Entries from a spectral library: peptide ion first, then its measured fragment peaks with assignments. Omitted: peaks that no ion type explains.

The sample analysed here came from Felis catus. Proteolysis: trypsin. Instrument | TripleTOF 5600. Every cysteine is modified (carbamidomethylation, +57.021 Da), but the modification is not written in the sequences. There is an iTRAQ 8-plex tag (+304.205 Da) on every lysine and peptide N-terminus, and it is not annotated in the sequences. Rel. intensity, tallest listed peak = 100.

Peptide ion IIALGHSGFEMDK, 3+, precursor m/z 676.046
> 110.07/83 <immonium H>
> 305.21/34 <whole tag>
> 418.30/100 <b1>
> 451.32/48 <y1>
> 602.42/53 <b3>
> 697.38/15 <y3>
Estimated confidence: 0.99

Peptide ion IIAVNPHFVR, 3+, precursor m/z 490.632
> 110.07/100 <immonium H>
> 158.09/15 <y1-NH3>
> 175.12/45 <y1>
> 305.21/21 <whole tag>
> 418.29/94 <b1>
> 421.26/12 <y3>
> 531.37/17 <b2>
> 602.42/28 <b3>
> 655.38/15 <y5>
Estimated confidence: 0.98

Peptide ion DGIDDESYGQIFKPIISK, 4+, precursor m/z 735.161
> 136.08/100 <immonium Y>
> 183.15/24 <int PI-CO>
> 186.09/12 <int GQ>
> 211.14/18 <int PI>
> 305.21/27 <whole tag>
> 420.24/56 <b1>
> 451.32/27 <y1>
> 477.26/34 <b2>
> 538.35/45 <y2>
> 562.34/20 <a3>
> 580.37/16 <y10^3+>
> 590.34/36 <b3>
> 651.44/37 <y3>
> 705.37/47 <b4>
> 820.40/71 <b5>
> 861.54/20 <y10-NH3^2+>
> 861.57/81 <y5>
> 949.43/37 <b6>
> 1018.46/62 <b7-H2O>
> 1036.47/51 <b7>
> 1384.62/11 <b10>
> 1440.94/22 <y7>
Estimated confidence: 0.99